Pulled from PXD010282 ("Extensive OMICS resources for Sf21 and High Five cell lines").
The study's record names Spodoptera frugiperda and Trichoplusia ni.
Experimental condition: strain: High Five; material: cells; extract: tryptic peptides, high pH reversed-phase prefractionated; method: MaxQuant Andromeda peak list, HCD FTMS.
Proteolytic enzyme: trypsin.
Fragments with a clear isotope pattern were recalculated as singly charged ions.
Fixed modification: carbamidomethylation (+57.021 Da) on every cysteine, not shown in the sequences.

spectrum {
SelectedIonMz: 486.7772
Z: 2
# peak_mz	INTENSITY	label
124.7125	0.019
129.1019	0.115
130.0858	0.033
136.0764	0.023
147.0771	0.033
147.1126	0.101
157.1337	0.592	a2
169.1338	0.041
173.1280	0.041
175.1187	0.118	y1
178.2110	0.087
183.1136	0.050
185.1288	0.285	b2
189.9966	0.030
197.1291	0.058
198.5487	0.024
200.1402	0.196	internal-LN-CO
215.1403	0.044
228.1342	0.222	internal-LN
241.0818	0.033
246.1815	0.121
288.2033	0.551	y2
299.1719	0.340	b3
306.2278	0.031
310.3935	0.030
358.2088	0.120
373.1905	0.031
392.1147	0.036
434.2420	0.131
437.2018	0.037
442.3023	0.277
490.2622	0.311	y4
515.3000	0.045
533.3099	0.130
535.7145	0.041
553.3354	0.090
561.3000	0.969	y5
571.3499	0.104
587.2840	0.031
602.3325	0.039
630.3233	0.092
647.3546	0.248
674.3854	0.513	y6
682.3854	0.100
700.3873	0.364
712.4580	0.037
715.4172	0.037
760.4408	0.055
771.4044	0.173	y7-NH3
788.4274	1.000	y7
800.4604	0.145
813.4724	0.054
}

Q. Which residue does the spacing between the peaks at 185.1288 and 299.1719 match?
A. Between the peaks lies a gap of 114.0431, matching asparagine (N), for which the residue mass is 114.0429.

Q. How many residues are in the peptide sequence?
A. 9 amino acid residues.

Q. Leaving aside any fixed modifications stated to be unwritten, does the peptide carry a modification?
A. No, none.

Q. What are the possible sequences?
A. ALNLASDLR
Reliability: 99%
Close rivals: none in contention

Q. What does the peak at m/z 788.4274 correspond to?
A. The peak at m/z 788.4274 is assigned to y7, which represents the last 7 residues (NLASDLR), charge 1+.

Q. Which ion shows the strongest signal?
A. The peak at m/z 788.4274 is assigned to y7, which represents the last 7 residues (NLASDLR), charge 1+.